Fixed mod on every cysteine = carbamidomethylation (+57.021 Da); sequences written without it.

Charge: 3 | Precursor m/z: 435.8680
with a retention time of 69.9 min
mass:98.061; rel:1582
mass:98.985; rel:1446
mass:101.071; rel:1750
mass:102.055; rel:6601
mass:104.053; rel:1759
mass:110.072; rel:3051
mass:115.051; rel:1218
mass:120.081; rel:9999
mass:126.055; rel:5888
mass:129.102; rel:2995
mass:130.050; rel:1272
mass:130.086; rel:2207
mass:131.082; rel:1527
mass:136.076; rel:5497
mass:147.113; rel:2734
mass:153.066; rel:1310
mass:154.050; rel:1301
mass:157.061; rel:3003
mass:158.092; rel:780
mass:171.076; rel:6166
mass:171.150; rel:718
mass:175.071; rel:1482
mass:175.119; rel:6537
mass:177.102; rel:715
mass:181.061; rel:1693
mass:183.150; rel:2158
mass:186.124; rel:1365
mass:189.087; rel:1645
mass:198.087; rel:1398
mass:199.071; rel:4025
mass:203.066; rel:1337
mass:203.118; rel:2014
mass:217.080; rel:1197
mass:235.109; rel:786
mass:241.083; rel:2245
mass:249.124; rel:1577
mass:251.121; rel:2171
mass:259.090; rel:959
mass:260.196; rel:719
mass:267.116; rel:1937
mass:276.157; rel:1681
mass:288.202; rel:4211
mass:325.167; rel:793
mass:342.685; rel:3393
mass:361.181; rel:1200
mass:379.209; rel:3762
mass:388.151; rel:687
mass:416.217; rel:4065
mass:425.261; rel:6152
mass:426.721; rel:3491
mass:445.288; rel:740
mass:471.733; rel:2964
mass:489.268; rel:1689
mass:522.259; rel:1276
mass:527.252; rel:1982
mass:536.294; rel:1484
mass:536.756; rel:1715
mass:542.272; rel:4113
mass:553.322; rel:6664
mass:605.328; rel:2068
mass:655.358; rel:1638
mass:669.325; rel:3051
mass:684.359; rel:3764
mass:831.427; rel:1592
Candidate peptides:
* ESEEFMQHLR (0.99)
PTMs: none
Elemental formula: C55H84N16O19S
Calculated monoisotopic mass: 1304.5819 Da
Precursor mass error: +0.2 ppm
Intensity explained: 48%
Cleavages seen: 7 of 9
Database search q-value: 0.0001
Observed mass: 1304.582 Da
Order taken from the database: E1-S2
Peak identities: 120.08: imm. F, 553.32: y4, 102.06: a1, 175.12: y1, 425.26: y3, 288.20: y2, 416.22: y6++, 199.07: b2-H2O, 684.36: y5, 379.21: internal QHL, 342.69: y5++, 110.07: imm. H, 471.73: y7-H2O++, 241.08: internal EE-H2O, 104.05: imm. M, 101.07: imm. Q, 189.09: a2, 831.43: y6, 536.29: y4-NH3, 217.08: b2, 259.09: internal EE, 158.09: y1-NH3

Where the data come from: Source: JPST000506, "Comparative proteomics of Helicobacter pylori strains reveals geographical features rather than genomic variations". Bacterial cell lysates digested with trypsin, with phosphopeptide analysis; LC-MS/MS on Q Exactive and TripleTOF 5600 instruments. Sample details: organism: Helicobacter pylori. The protease used was trypsin.